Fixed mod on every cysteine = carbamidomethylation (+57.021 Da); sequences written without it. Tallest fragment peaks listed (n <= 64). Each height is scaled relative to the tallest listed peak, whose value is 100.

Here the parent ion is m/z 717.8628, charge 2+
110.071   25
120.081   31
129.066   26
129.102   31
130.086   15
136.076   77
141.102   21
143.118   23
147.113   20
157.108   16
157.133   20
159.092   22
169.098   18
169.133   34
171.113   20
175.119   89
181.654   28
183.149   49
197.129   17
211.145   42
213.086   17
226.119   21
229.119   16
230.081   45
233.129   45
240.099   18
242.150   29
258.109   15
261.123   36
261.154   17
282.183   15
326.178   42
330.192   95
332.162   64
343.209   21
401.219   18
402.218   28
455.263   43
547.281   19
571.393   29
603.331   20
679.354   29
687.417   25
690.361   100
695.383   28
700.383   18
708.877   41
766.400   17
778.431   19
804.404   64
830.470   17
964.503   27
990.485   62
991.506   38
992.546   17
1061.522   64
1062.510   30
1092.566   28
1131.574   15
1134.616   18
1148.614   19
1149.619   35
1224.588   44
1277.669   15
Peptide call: LPYAWNPSYPAR
Reliability: 0.99
Alternative assignments: none
PTMs: none | Calculated monoisotopic mass: 1433.7092 Da | Mass error: +1.3 ppm | Bonds covered: 7 of 11 | From protein: Carotenoid cleavage oxygenase (Rv0654, P9WPR5) | Protein positions: 278-289 | Species: Mycobacterium tuberculosis | Order not shown by the fragments: L1-P2, P7-Y9, P10-A11
Peak assignments: immonium Y = 136.076, y1-18 = 157.108, immonium W = 159.092, y1 = 175.119, a2 = 183.149, b2 = 211.145, int(PYA) = 332.162, y3 = 343.209, y6 = 690.361, y7 = 804.404, y8 = 990.485, y9 = 1061.522, y10 = 1224.588

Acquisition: The origin of the sample is Mycobacterium tuberculosis H37Rv. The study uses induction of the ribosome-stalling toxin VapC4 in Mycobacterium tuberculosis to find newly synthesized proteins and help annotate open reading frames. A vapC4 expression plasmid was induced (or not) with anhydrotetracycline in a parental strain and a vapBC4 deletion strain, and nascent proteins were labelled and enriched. The peptides result from digestion with trypsin. Instrument = Orbitrap Eclipse.